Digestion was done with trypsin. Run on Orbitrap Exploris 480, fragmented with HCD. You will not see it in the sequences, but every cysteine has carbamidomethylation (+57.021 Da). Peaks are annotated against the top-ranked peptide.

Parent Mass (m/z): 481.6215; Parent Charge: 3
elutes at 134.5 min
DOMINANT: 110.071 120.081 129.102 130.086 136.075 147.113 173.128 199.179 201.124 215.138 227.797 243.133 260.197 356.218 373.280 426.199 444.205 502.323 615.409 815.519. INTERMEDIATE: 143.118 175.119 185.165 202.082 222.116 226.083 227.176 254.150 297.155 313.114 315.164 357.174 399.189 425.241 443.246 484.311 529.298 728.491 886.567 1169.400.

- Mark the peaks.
  243.133 b2 | 615.409 y5 | 129.102 y1-18 | 173.128 internal SL-28 | 147.113 y1 | 502.323 y4 | 444.205 b4 | 356.218 internal LLE | 215.138 a2 | 373.280 y3 | 201.124 internal SL | 260.197 y2 | 815.519 y7 | 199.179 internal LL-28 | 426.199 b4-18 | 130.086 y1-17 | 728.491 y6 | 202.082 internal NS | 886.567 y8 | 315.164 internal NSL | 484.311 y4-18 | 227.176 internal LL | 357.174 b3 | 443.246 internal SLLE | 297.155 internal NSL-18

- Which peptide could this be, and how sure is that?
  * IENSLASLLELLK (secure)

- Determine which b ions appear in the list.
  b2, b3 and b4.

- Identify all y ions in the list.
  y1, y2, y3, y4, y5, y6, y7 and y8.

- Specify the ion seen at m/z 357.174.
  The ion at m/z 357.174 is b3, corresponding to the first 3 residues (IEN), charge 1+.

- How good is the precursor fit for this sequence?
  The mass error is +2.4 ppm, as the calculated m/z is 481.6203.